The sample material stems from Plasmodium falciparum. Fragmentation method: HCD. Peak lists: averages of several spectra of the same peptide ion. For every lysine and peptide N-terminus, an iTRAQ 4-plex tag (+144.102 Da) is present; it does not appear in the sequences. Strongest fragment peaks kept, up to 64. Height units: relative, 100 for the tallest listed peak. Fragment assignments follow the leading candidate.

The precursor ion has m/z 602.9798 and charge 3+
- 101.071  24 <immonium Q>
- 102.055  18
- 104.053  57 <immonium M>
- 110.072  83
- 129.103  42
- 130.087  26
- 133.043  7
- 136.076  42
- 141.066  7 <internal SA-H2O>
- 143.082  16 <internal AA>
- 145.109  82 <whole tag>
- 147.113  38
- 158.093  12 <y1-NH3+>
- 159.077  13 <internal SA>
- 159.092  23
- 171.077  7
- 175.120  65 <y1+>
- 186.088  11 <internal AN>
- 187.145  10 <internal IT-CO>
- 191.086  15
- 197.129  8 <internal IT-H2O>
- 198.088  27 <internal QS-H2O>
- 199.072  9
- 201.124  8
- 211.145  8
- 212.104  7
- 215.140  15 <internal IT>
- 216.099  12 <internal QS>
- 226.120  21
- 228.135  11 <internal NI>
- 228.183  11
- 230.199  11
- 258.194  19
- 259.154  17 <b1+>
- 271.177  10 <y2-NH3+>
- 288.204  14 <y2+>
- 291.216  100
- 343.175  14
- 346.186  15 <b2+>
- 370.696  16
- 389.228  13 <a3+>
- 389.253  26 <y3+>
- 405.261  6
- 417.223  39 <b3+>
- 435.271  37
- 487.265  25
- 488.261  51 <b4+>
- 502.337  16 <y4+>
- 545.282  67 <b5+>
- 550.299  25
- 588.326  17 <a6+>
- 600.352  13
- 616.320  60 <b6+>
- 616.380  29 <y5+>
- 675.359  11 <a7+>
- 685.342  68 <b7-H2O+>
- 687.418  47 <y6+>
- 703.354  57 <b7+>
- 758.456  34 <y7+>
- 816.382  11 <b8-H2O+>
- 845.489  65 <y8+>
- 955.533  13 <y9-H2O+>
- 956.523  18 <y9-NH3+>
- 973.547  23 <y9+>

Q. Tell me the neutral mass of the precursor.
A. The value is 1805.918 Da, the product of (m/z − 1.00728) and 3.

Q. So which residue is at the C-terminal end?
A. It is arginine (R).

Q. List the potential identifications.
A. {"NSAAGASMQSAANITLR": 0.99}

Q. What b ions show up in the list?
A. b1, b2, b3, b4, b5, b6 and b7.